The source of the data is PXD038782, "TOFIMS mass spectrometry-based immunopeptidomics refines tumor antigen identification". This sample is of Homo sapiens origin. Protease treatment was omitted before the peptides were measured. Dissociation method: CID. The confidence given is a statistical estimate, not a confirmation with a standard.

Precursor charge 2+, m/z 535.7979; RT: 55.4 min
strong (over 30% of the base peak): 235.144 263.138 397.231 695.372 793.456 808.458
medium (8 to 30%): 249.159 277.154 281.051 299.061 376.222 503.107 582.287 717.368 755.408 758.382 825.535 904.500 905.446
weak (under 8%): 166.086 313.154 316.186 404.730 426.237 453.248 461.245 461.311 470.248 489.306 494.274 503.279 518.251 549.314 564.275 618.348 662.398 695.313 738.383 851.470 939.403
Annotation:
235.144	a_2
249.159	internal YL-CO
263.138	b_2
277.154	internal YL
316.186	y_3
376.222	b_3
404.730	y_7²⁺
453.248	y_4
461.245	b_8-H2O²⁺
461.311	a_4
470.248	b_8²⁺
489.306	b_4
564.275	y_5-H2O
582.287	y_5
618.348	b_5
695.372	y_6
755.408	b_6
808.458	y_7
Shortlist:
1) VYLIEHPSL (very high, 99%)
Precursor mass error: +0.4 ppm | Bonds covered: 6 of 8 | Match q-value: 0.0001 | Precursor neutral mass: 1069.581 Da | Stretches of unproven order: V1-Y2, P7-S8